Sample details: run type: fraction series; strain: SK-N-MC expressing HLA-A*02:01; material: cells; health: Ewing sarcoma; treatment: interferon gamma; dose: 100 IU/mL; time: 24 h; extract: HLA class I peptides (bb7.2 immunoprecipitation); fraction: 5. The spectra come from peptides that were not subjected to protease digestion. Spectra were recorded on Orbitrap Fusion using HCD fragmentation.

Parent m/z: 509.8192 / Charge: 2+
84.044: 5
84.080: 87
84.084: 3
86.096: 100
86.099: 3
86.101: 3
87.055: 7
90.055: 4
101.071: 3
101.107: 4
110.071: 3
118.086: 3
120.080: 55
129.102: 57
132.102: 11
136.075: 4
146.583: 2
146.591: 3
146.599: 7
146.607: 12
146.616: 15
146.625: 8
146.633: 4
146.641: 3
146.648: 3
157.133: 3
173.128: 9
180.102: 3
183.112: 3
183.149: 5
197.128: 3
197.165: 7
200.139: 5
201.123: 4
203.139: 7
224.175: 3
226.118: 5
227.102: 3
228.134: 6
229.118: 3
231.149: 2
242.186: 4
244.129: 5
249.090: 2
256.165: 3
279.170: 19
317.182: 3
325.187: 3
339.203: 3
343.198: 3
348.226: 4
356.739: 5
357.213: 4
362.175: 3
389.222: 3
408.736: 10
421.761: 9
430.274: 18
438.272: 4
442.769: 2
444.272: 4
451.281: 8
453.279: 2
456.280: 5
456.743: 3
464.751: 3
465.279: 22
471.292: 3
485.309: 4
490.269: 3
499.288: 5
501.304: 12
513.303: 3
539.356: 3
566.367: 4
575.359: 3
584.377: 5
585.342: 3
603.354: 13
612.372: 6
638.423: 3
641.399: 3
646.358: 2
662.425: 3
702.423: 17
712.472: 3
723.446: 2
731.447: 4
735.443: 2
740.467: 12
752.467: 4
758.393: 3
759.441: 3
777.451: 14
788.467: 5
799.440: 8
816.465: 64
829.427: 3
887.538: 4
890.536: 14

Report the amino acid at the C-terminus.
Leucine or isoleucine, L/I.

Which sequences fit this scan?
KLDKVGVFL
Estimated probability: 99%

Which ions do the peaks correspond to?
y1 132.102
y2 279.170
y6 662.425
y7 777.451
y8 890.536
b2 242.186
b3 357.213
b4 485.309
b5 584.377
b6 641.399
b7 740.467
b8 887.538
b8 2+ 444.272
y7-H2O 759.441
b2-H2O 224.175
b3-H2O 339.203
b5-H2O 566.367
b7-NH3 723.446
a1 101.107
a7 712.472
parent-NH3 2+ 501.304
internal-VGV 256.165
internal-DKV 343.198
internal-LDKV 456.280
imm(K-NH3) 84.080
imm(L/I) 86.096
imm(F) 120.080

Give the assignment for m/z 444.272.
m/z 444.272 represents b8 2+, namely the first 8 residues (KLDKVGVF), charge 2+.

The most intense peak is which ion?
m/z 86.096 is imm(L/I): the immonium ion of leucine or isoleucine.

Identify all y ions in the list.
y1, y2, y6, y7 and y8.

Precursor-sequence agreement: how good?
Error +1.5 ppm vs. calculated m/z 509.8184.